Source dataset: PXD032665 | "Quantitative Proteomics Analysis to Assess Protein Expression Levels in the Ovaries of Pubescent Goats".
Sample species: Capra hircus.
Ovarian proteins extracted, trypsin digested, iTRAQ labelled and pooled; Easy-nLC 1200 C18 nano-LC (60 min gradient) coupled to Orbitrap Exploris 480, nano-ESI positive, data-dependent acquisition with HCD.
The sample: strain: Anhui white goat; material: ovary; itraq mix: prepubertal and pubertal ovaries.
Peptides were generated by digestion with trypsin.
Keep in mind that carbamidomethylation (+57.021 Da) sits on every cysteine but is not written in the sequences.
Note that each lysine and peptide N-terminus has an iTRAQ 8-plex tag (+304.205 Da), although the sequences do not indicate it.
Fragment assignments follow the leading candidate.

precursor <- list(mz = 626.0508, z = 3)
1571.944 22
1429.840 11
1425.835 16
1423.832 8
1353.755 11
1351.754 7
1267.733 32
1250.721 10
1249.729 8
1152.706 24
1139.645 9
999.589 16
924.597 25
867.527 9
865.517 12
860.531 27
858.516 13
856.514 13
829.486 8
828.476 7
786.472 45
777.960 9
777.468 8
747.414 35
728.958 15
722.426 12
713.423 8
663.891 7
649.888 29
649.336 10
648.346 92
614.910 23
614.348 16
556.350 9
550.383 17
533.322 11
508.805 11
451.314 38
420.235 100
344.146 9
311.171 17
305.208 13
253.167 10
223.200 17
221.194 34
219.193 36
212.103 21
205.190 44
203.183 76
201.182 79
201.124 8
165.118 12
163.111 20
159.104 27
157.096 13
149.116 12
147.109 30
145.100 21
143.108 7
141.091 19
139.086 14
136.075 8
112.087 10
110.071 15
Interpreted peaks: y1 (451.31); y2 (550.38); y8(2+) (614.91); y10(2+) (728.96); b1 (420.24); b2 (533.32); b3 (648.35); b4 (747.41); b6(2+) (508.81); b8(2+) (614.35); b9(2+) (663.89); b10 (1425.84); b10(2+) (713.42); b6-NH3 (999.59); int(PNV) (311.17); R-NH3 immonium (112.09)
Possible identities:
  DIDVIRPNVVK: secure
PTMs: only the fixed ones | Theoretical neutral mass: 1875.1403 Da | Precursor mass error: -5.2 ppm | Share of listed intensity explained: 32% | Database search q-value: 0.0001 | From protein: Small ribosomal subunit protein bS6m (MRPS6, A0A8C2NDJ4) | Position in protein: 124-134 | Order not shown by the fragments: I5-R6, P7-N8